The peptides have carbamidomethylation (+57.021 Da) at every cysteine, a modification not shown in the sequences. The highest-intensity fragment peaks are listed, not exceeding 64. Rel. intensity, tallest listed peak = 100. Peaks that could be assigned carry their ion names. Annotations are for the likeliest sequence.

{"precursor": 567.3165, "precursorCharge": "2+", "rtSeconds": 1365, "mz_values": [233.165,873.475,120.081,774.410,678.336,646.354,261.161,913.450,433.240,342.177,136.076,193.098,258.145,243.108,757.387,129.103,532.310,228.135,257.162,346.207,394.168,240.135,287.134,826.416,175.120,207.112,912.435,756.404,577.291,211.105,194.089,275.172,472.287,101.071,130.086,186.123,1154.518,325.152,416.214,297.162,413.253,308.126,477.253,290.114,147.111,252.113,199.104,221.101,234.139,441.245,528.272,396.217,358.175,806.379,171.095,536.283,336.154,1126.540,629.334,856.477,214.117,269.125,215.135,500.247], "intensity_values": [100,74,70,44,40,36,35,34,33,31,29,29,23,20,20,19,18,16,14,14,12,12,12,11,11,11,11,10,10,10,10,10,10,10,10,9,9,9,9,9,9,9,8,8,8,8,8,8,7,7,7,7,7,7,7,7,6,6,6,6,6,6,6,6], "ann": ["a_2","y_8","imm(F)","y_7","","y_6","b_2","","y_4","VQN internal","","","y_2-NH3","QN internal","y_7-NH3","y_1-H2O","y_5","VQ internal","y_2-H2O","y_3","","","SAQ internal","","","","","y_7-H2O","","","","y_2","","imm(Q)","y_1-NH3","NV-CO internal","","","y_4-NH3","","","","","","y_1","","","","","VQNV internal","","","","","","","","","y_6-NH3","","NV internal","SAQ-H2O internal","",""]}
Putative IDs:
* FIVQNVSAQK 99%
Theoretical neutral mass: 1132.6241 Da
Matched intensity: 63%
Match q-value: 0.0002
Protein match: Heat shock protein 105 kDa (HSPH1, A0A5F9CER0)
Position in protein: 462-471
Observed mass: 1132.618 Da

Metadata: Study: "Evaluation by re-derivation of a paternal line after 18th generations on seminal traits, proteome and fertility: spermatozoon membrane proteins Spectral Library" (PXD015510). The sample analysed here came from Oryctolagus cuniculus cuniculus. The study asks whether 18 generations of selection for daily growth in a paternal rabbit line changed seminal traits, seminal plasma and sperm proteome, and fertility, comparing two groups re-derived from vitrified embryos. This dataset is the spectral library for spermatozoon membrane proteins, built from a pool of all membrane samples. Pooled sperm membrane protein extracts resolved by 1D SDS-PAGE, 5 gel slices in-gel trypsin digested; nanoLC C18 30-min gradient on TripleTOF 5600, data-dependent acquisition for SWATH spectral library. The digestion used trypsin. Spectra from TripleTOF 5600.